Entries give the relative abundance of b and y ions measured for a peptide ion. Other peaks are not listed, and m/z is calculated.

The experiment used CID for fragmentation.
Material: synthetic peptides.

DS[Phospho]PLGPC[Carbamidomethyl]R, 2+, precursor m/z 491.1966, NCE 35
175.119	34	y1
245.116	3	y4^2
283.033	41	b2
301.658	4	y5^2
335.150	8	y2
350.184	66	y6^2
380.085	11	b3
432.202	100	y3
433.683	93	y7^2
489.224	1	y4
550.191	25	b5
602.308	24	y5
699.361	67	y6
807.274	10	b7

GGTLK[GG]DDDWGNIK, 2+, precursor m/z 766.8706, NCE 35
260.197	3	y2
329.182	5	b4
374.240	5	y3
431.261	21	y4
458.704	1	b8^2
481.714	2	y8^2
551.744	1	b9^2
571.320	45	b5
580.254	2	b10^2
602.783	34	y9^2
617.341	72	y5
637.276	6	b11^2
659.325	38	y10^2
686.347	16	b6
693.818	5	b12^2
709.849	94	y11^2
732.367	21	y6
738.360	14	y12^2
801.374	12	b7
847.394	27	y7
916.401	38	b8
962.421	100	y8
1102.480	13	b9
1159.501	6	b10
1204.559	43	y9
1273.544	7	b11
1317.643	1	y10
1386.628	17	b12

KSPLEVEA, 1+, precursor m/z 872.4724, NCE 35
313.187	2	b3
426.271	9	b4
447.209	3	y4
555.314	20	b5
654.382	52	b6
657.345	100	y6
744.377	27	y7
783.425	83	b7

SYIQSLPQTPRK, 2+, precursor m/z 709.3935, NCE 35
251.103	6	b2
303.214	1	y2
364.187	4	b3
400.267	9	y3
463.775	1	y8^2
492.245	2	b4
501.314	7	y4
527.804	9	y9^2
579.277	5	b5
584.346	18	y10^2
629.373	4	y5
636.341	1	b11^2
665.878	3	y11^2
692.361	12	b6
726.426	100	y6
839.510	14	y7
926.542	29	y8
1018.520	2	b9
1054.600	13	y9
1167.684	2	y10
1271.674	2	b11

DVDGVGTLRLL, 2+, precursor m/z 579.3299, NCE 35
215.103	5	b2
245.186	13	y2
330.130	5	b3
387.151	10	b4
401.287	17	y3
457.241	15	b9^2
472.282	9	y9^2
486.219	52	b5
514.371	53	y4
521.816	3	y10^2
543.241	6	b6
615.419	10	y5
644.289	8	b7
672.440	100	y6
757.373	8	b8
771.509	4	y7
828.530	10	y8
913.474	33	b9
943.557	16	y9
1026.558	10	b10

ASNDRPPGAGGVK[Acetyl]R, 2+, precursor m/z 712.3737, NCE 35
388.146	3	b4
392.227	3	y8^2
440.754	10	y9^2
501.314	2	y4
518.804	100	y10^2
544.247	30	b5
558.336	5	y5
576.318	4	y11^2
625.318	3	b13^2
629.373	3	y6
633.339	2	y12^2
641.300	1	b6
676.855	2	y13^2
686.394	6	y7
783.447	7	y8
795.374	1	b8
866.411	4	b9
880.500	69	y9
923.433	2	b10
980.454	2	b11
1079.523	7	b12
1249.628	11	b13

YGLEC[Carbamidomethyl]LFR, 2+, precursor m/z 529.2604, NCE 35
175.119	7	y1
221.092	20	b2
322.187	43	y2
334.176	14	b3
419.218	27	y6^2
435.271	34	y3
447.729	3	y7^2
463.219	24	b4
595.302	100	y4
623.249	7	b5
724.345	77	y5
736.333	13	b6
837.429	34	y6
883.402	9	b7
894.450	36	y7

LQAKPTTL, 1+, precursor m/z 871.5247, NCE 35
313.187	79	b3
431.250	55	y4
441.282	64	b4
538.335	10	b5
559.345	55	y5
630.382	83	y6
639.382	29	b6
740.430	100	b7
758.441	16	y7

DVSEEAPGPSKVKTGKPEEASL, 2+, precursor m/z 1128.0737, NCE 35
548.256	9	y5
549.259	2	b11^2
560.220	4	b5
631.257	7	b6
645.309	54	y6
713.365	4	b14^2
728.310	1	b7
735.912	4	y14^2
741.875	3	b15^2
764.422	7	y15^2
773.404	8	y7
785.331	2	b8
805.923	7	b16^2
812.949	100	y16^2
830.425	21	y8
848.467	41	y17^2
854.449	2	b17^2
912.989	25	y18^2
918.971	22	b18^2
931.473	26	y9
969.416	3	b10
977.510	6	y19^2
983.492	27	b19^2
1019.010	68	b20^2
1021.026	19	y20^2
1059.568	31	y10
1062.526	34	b21^2
1070.560	76	y21^2
1097.511	3	b11
1158.636	19	y11
1196.579	23	b12
1286.731	8	y12
1324.674	27	b13
1373.763	3	y13
1425.722	6	b14
1470.816	16	y14
1482.743	7	b15
1527.838	11	y15
1610.838	98	b16
1624.891	90	y16
1695.928	9	y17
1824.970	2	y18

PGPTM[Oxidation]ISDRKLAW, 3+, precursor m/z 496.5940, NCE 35
155.081	8	b2
205.097	19	y1
276.134	11	y2
337.211	29	y5^2
389.218	1	y3
438.240	7	y7^2
486.234	1	b9^2
500.217	3	b5
517.313	4	y4
550.282	17	b10^2
568.300	10	y9^2
606.824	22	b11^2
613.301	4	b6
618.824	10	y10^2
642.342	75	b12^2
667.350	90	y11^2
673.414	10	y5
695.861	100	y12^2
788.441	3	y6
815.360	11	b8
875.473	6	y7
988.557	1	y8